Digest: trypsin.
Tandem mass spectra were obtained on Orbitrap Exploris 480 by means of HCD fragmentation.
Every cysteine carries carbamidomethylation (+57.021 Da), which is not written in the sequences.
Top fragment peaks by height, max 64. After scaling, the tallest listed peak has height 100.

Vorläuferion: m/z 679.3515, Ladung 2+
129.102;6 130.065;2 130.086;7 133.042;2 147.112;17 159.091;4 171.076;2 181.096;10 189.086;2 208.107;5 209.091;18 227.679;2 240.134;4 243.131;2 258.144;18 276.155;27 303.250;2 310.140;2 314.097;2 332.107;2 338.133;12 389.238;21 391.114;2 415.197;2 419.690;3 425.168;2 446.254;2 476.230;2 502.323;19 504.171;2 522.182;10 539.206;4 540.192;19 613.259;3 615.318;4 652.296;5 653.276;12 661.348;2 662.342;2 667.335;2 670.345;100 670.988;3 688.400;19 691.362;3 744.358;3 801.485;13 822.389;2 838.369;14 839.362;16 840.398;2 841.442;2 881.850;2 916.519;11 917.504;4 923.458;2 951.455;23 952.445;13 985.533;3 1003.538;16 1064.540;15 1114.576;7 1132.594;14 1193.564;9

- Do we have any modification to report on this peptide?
  No reportable modification.

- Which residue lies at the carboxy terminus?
  K = lysine.

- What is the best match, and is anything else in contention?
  {"QPESDLWLIEK": "99%"}

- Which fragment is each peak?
  * 670.345 = prec-H2O 2+
* 276.155 = y2
* 951.455 = b8-H2O
* 389.238 = y3
* 540.192 = b5-NH3
* 502.323 = y4
* 688.400 = y5
* 209.091 = b2-NH3
* 258.144 = y2-H2O
* 147.112 = y1
* 839.362 = b7-NH3
* 1003.538 = y8
* 1064.540 = b9-H2O
* 838.369 = b7-H2O
* 1132.594 = y9
* 801.485 = y6
* 952.445 = b8-NH3
* 653.276 = b6-NH3
* 338.133 = b3-NH3
* 916.519 = y7
* 1114.576 = y9-H2O
* 130.086 = y1-NH3
* 129.102 = y1-H2O
* 208.107 = b2-H2O
* 652.296 = b6-H2O
* 539.206 = b5-H2O
* 159.091 = immonium W
* 615.318 = y10 2+
* 985.533 = y8-H2O
* 425.168 = b4-NH3
* 314.097 = internal ESD-H2O
* 415.197 = internal DLW
* 243.131 = internal IE
* 332.107 = internal ESD

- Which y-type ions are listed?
  y1, y2, y3, y4, y5, y6, y7, y8, y9 and y10.

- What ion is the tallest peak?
  m/z 670.345 is labelled prec-H2O 2+, which refers to the whole peptide after loss of water.